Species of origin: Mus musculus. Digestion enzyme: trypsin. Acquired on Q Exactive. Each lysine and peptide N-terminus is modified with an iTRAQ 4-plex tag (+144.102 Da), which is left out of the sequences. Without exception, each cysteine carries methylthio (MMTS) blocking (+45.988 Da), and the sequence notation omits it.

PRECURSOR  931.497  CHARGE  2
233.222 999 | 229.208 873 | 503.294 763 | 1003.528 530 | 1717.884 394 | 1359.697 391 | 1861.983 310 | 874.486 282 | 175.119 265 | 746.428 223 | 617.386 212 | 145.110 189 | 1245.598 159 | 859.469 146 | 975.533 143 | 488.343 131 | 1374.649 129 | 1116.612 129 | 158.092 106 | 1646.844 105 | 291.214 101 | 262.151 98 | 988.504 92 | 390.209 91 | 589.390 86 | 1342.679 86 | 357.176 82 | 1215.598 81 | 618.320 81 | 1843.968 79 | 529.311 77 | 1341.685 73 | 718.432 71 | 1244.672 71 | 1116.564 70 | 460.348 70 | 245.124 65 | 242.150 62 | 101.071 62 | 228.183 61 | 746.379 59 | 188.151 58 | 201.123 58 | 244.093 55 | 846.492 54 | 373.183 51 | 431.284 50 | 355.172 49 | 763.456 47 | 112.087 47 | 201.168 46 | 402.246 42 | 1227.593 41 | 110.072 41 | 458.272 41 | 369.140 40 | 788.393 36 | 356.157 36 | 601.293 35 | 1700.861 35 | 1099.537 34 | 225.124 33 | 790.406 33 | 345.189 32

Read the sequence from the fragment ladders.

In neutral form, the 2+ precursor at m/z 931.497 has a mass of 1860.979 Da.

y ions in order from the C-terminus, measured from water plus a proton (19.018):
y1 175.119: +156.101 = R
y2 262.151: +87.032 = S
y3 390.209: +128.058 = Q
y4 503.294: +113.085 = L/I
y5 618.320: +115.026 = D
y6 746.379: +128.059 = Q
y7 859.469: +113.090 = L/I
y8 988.504: +129.035 = E
y9 1116.564: +128.060 = Q
y10 1245.598: +129.034 = E
y11 1374.649: +129.051 = E
y12 1646.844: +272.195 = K(+144.10)
From the final y ion to the full peptide (MH+): 215.14 = A with the terminal +144.10

b series from the N-terminal end, starting value H+ (1.007):
b2 488.343: +487.336 = a gap consistent with A + K(+144.10), after taking off the terminal +144.10
b3 617.386: +129.043 = E
b4 746.428: +129.042 = E
b5 874.486: +128.058 = Q
b6 1003.528: +129.042 = E
b7 1116.612: +113.084 = L/I
b8 1244.672: +128.060 = Q
b9 1359.697: +115.025 = D

The spectrum is assigned to AKEEQELQDIQSR, calculated mass 1860.978 Da. The ladders do not distinguish L from I.

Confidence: firm
Fragment ions:
101.07  Q immonium
112.09  R-NH3 immonium
145.11  tag ion
158.09  y1-NH3
175.12  y1
188.15  a1
242.15  internal LQ
244.09  internal QD
245.12  y2-NH3
262.15  y2
357.18  internal LQD
373.18  y3-NH3
390.21  y3
402.25  internal KE
460.35  a2
488.34  b2
503.29  y4
589.39  a3
601.29  y5-NH3
617.39  b3
618.32  y5
718.43  a4
746.38  y6
746.43  b4
846.49  a5
859.47  y7
874.49  b5
975.53  a6
988.50  y8
1003.53  b6
1099.54  y9-NH3
1116.56  y9
1116.61  b7
1227.59  y10-H2O
1244.67  b8
1245.60  y10
1341.69  b9-H2O
1342.68  b9-NH3
1359.70  b9
1374.65  y11
1646.84  y12
1861.98  prec